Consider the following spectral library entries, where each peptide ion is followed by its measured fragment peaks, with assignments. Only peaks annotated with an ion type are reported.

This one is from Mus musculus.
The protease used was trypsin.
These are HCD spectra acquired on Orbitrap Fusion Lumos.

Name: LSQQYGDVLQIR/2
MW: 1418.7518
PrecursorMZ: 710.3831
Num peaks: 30
136.076 12 immonium Y
173.129 6 a2
175.119 19 y1
201.124 4 b2
216.098 14 SQ internal
242.150 7 LQ internal
257.125 8 QQ internal
271.177 6 y2-NH3
272.124 6 GDV internal
288.203 10 y2
311.172 9 b3-H2O
336.120 10 YGD internal
344.157 7 SQQ internal
385.209 5 GDVL internal
399.236 7 y3-NH3
416.262 16 y3
512.320 4 y4-NH3
529.346 28 y4
537.291 5 y9-H2O^2+
601.321 9 y10-H2O^2+
628.415 81 y5
743.442 19 y6
800.463 100 y7
963.527 100 y8
1073.575 9 y9-H2O
1074.559 23 y9-NH3
1091.585 36 y9
1202.618 8 y10-NH3
1219.645 4 y10
1306.677 5 y11
Conf.: 99%

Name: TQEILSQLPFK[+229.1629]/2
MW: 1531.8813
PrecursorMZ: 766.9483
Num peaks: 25
120.081 8 immonium F
201.123 4 LS internal
212.103 3 b2-H2O
213.087 4 b2-NH3
215.139 4 EI-CO internal
216.098 5 SQ internal
230.113 30 b2
230.170 30 intact tag
243.133 4 EI internal
258.108 7 QE internal
329.181 3 LSQ internal
342.129 4 b3-NH3
359.156 31 b3
371.192 4 QEI internal
376.275 37 y1
444.245 4 a4
454.229 3 b4-H2O
472.239 9 b4
523.344 8 y2
620.396 100 y3
733.480 24 y4
844.514 5 y5-NH3
861.538 5 y5
948.570 17 y6
1061.654 10 y7
Conf.: 99%